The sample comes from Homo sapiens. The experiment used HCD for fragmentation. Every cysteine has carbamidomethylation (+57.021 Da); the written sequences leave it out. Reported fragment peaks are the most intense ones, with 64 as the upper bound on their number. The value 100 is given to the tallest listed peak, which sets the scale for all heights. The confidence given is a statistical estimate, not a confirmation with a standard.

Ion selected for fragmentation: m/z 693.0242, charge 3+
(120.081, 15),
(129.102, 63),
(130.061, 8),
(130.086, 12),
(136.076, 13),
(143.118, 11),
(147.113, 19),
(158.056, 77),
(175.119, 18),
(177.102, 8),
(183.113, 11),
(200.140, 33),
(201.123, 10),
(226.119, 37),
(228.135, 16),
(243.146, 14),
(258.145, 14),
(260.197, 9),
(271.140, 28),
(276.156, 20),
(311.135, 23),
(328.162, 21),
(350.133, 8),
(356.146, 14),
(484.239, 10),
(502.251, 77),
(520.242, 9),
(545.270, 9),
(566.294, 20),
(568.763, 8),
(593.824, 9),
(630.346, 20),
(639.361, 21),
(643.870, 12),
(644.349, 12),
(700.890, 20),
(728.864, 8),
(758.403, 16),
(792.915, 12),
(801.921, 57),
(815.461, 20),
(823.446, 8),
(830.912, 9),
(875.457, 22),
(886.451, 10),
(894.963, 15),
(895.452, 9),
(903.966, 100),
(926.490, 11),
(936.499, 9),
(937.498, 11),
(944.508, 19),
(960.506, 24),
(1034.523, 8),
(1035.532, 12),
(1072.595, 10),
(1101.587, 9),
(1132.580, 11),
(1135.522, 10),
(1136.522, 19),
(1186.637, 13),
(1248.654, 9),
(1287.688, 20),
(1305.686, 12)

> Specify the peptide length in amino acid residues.
A total of 18 residues.

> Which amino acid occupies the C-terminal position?
The residue is lysine (K).

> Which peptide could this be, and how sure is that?
[Carbamyl]-NLGFSDLTNKEGKKPEEK (99%)

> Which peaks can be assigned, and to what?
120.081 Imm-F | 129.102 y1-H2O | 130.061 a1 | 130.086 y1-NH3 | 147.113 y1 | 158.056 b1 | 243.146 a2 | 258.145 y2-H2O | 271.140 b2 | 276.156 y2 | 311.135 b3-NH3 | 328.162 b3 | 350.133 int(FSD) | 356.146 int(PEE) | 484.239 y4-H2O | 502.251 y4 | 593.824 y10++ | 630.346 y5 | 644.349 y11++ | 700.890 y12++ | 758.403 y13++ | 792.915 y14-H2O++ | 801.921 y14++ | 815.461 y7 | 875.457 y15++ | 894.963 y16-H2O++ | 895.452 y16-NH3++ | 903.966 y16++ | 926.490 y8-H2O | 944.508 y8 | 960.506 y17++ | 1072.595 y9 | 1186.637 y10 | 1287.688 y11

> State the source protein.
FACT complex subunit SPT16 (SUPT16H, Q9Y5B9), residues 380 to 397.

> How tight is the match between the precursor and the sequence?
Calculated m/z 693.0235 implies an error of +1.0 ppm.

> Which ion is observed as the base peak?
Peak at m/z 903.966, assigned y16++: the last 16 residues (GFSDLTNKEGKKPEEK), charge 2+.